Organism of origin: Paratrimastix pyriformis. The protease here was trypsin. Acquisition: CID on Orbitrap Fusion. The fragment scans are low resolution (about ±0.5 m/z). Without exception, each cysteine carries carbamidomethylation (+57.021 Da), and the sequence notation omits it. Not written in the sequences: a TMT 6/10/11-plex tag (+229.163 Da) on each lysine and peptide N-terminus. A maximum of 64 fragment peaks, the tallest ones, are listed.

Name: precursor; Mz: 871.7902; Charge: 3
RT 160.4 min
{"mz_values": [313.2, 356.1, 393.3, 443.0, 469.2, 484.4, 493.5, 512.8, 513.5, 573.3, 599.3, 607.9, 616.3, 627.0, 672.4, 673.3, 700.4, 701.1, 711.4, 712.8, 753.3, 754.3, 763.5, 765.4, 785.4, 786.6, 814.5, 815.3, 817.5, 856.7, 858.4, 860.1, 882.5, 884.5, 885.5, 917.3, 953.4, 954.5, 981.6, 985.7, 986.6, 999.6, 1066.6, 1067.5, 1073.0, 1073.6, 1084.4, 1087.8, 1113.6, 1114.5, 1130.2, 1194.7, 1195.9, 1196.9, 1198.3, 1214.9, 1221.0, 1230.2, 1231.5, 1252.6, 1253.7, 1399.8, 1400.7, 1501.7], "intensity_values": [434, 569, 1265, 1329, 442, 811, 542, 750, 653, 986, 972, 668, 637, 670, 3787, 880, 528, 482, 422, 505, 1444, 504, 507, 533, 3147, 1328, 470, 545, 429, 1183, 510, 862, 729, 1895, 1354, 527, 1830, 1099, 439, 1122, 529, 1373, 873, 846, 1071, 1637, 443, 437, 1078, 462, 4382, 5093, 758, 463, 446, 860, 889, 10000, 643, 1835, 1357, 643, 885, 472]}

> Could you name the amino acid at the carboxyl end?
The residue is histidine (H).

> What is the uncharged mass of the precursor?
Neutral mass: 2612.349 Da; formula: (m/z − 1.00728) × 3.

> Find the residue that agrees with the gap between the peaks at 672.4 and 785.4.
The spacing of 113.0 matches leucine or isoleucine (L/I), whose residue mass is 113.1.

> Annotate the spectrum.
356.1 y3; 393.3 b6²⁺; 443.0 b7²⁺; 469.2 y4; 573.3 b4; 607.9 b11²⁺; 616.3 y5; 627.0 y11²⁺; 672.4 b5; 673.3 b5 M+1; 700.4 y12²⁺; 753.3 y6; 754.3 y6 M+1; 765.4 b14-H2O²⁺; 785.4 b6; 815.3 y15²⁺; 882.5 y7; 884.5 b7; 885.5 b7 M+1; 953.4 y8; 954.5 y8 M+1; 999.6 b18²⁺; 1066.6 y9; 1073.0 b19²⁺; 1113.6 b10 or y21²⁺; 1252.6 y11; 1253.7 y11 M+1; 1399.8 y12; 1400.7 b13-H2O

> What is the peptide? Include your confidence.
TGANVIVTGATFGEIAEHFIEAH (99%)

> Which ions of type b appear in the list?
b4, b5, b6, b7, b11, b18 and b19.

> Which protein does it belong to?
CCT-theta (PAPYR_2880, A0ABQ8UNA1), residues 275 to 297.